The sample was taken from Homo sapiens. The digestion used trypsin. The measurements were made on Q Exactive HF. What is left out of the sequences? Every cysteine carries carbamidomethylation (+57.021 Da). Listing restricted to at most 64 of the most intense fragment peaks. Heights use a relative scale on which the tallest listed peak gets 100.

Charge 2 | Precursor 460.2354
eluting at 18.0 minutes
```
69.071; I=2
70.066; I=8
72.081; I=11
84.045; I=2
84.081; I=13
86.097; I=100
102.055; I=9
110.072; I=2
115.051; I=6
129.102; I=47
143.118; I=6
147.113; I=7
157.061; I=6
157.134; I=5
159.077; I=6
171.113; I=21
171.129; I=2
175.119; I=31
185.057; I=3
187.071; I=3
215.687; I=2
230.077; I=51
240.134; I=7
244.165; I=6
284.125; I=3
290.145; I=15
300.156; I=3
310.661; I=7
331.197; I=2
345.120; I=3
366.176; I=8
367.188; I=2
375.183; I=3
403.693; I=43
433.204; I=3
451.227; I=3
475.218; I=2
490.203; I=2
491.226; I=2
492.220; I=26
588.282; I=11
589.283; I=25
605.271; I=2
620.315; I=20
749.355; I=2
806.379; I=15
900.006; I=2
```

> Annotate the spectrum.
175.119 -> y1 +R, 290.145 -> y2 +D, 492.220 -> y3 +W(ox), 620.315 -> y4 +K, 310.661 -> y4++, 749.355 -> y5 +E, 375.183 -> y5++, 806.379 -> y6 +G, 403.693 -> y6++, 171.113 -> b2 +IG, 300.156 -> b3 +E, 366.176 -> y5-H2O++, 143.118 -> a2, 451.227 -> parent-H2O++, 159.077 -> int GE-CO, 187.071 -> int GE, 84.045 -> imm. E-H2O, 84.081 -> imm. K-NH3, 86.097 -> imm. L/I, 102.055 -> imm. E

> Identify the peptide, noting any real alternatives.
  IGEKW(ox)DR (very likely)

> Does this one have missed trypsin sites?
Yes, 1; the enzyme did not cut after K4.

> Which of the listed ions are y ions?
y1, y2, y3, y4, y5 and y6.